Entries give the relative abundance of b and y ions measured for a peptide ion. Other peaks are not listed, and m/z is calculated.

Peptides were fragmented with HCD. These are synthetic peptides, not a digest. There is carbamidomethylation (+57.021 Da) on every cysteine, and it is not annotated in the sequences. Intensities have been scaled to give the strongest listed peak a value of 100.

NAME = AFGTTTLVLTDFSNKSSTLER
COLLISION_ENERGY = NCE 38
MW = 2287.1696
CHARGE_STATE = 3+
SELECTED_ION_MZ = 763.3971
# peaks
692.357	100 [y6]
692.361	100 [b7]
1384.670	87 [y12]
1497.754	81 [y13]
219.113	78 [b2]
175.119	72 [y1]
1168.596	66 [y10]
749.381	65 [y13++]
1283.623	54 [y11]
1021.527	52 [y9]
798.915	42 [y14++]
798.917	42 [b15++]
934.495	35 [y8]
584.801	34 [y10++]
1596.823	33 [y14]
1596.827	33 [b15]
820.452	29 [y7]
605.325	27 [y5]
642.315	27 [y11++]
692.839	26 [y12++]
276.134	24 [b3]
377.182	20 [b4]
855.457	19 [y15++]
518.293	17 [y4]
417.246	13 [y3]

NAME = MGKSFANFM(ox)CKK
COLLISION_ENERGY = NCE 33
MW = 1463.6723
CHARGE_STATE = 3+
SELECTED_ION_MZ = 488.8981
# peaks
667.323	100 [y11++]
574.765	74 [y9++]
147.113	70 [y1]
582.274	52 [y4]
729.342	49 [y5]
435.238	40 [y3]
843.385	32 [y6]
622.302	29 [b6]
914.422	28 [y7]
365.175	25 [y5++]
736.345	24 [b7]
638.812	21 [y10++]
275.208	18 [y2]
531.249	17 [y8++]
1148.523	17 [y9]
457.715	16 [y7++]
551.265	15 [b5]
404.196	15 [b4]
189.069	14 [b2]
317.164	14 [b3]
1061.491	12 [y8]
422.196	9 [y6++]
276.136	6 [b5++]

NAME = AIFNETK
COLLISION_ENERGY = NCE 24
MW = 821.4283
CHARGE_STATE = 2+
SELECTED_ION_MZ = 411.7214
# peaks
638.314	100 [y5]
185.128	20 [b2]
491.246	10 [y4]
248.160	9 [y2]
319.661	4 [y5++]
376.203	3 [y6++]
751.398	3 [y6]
377.203	3 [y3]
147.113	2 [y1]
332.197	1 [b3]
575.282	1 [b5]
446.240	1 [b4]

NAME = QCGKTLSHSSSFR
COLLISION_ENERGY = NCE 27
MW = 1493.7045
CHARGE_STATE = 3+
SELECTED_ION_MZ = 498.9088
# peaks
583.283	100 [y5]
603.815	61 [y11++]
360.675	45 [y6++]
496.251	33 [y4]
511.257	29 [y9++]
683.830	25 [y12++]
404.191	20 [y7++]
720.342	16 [y6]
289.096	13 [b2]
807.374	10 [y7]
409.219	10 [y3]
175.119	8 [y1]
460.733	7 [y8++]
660.804	7 [b12++]
575.304	6 [y10++]
322.187	4 [y2]

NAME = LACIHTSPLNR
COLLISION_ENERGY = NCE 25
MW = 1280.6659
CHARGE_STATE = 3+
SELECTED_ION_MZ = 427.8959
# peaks
584.798	100 [y10++]
549.280	58 [y9++]
412.722	19 [y7++]
687.378	17 [y6]
499.299	15 [y4]
185.128	13 [b2]
586.331	13 [y5]
824.437	9 [y7]
469.264	7 [y8++]
250.153	4 [y4++]
345.159	3 [b3]
175.119	2 [y1]
402.246	2 [y3]
937.521	2 [y8]
298.155	1 [b5++]
289.162	1 [y2]
348.679	1 [b6++]
595.302	1 [b5]
392.195	1 [b7++]
293.669	1 [y5++]
554.284	1 [b10++]
783.382	1 [b7]
458.243	1 [b4]
696.350	1 [b6]
880.435	1 [b8]
344.193	1 [y6++]

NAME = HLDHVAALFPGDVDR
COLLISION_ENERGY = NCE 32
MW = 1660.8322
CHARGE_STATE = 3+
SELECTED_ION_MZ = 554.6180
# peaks
658.315	100 [y6]
372.693	88 [b7++]
337.174	47 [b6++]
329.661	46 [y6++]
744.367	26 [b14++]
744.379	26 [b7]
857.463	20 [b8]
561.263	20 [y5]
503.236	20 [b4]
301.656	17 [b5++]
805.384	17 [y7]
389.214	13 [y3]
429.235	13 [b8++]
175.119	12 [y1]
504.241	9 [y4]
989.505	6 [y9]
602.305	6 [b5]
918.468	6 [y8]
403.196	6 [y7++]
673.342	5 [b6]
1004.531	5 [b9]
252.122	5 [b4++]
1060.542	4 [y10]
366.177	2 [b3]
251.150	2 [b2]
502.769	1 [b9++]
290.146	1 [y2]
252.624	1 [y4++]
1159.611	1 [y11]

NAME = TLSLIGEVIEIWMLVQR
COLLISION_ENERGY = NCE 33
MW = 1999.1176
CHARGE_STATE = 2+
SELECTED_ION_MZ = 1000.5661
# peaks
1472.793	100 [y12]
1187.661	74 [y9]
175.119	49 [y1]
832.450	48 [y6]
945.534	41 [y7]
215.139	40 [b2]
1074.576	40 [y8]
1286.729	34 [y10]
302.171	31 [b3]
646.370	29 [y5]
415.255	13 [b4]
1415.771	13 [y11]
402.246	13 [y3]

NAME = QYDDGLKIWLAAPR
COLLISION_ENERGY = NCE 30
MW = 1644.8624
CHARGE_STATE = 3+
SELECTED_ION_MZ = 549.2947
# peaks
414.246	100 [y4]
527.330	73 [y5]
713.409	63 [y6]
677.878	30 [y12++]
826.493	21 [y7]
343.209	21 [y3]
272.172	20 [y2]
562.851	14 [y10++]
620.364	12 [y11++]
477.798	9 [y8++]
759.409	9 [y13++]
175.119	5 [y1]
954.588	4 [y8]
292.129	3 [b2]
357.208	3 [y6++]
264.169	3 [y5++]
692.289	2 [b6]
534.340	2 [y9++]
933.468	1 [b8]
407.156	1 [b3]
820.384	1 [b7]
207.627	1 [y4++]
413.750	1 [y7++]
652.338	1 [b11++]
522.183	1 [b4]
579.205	1 [b5]
136.589	1 [y2++]
172.108	1 [y3++]
467.237	1 [b8++]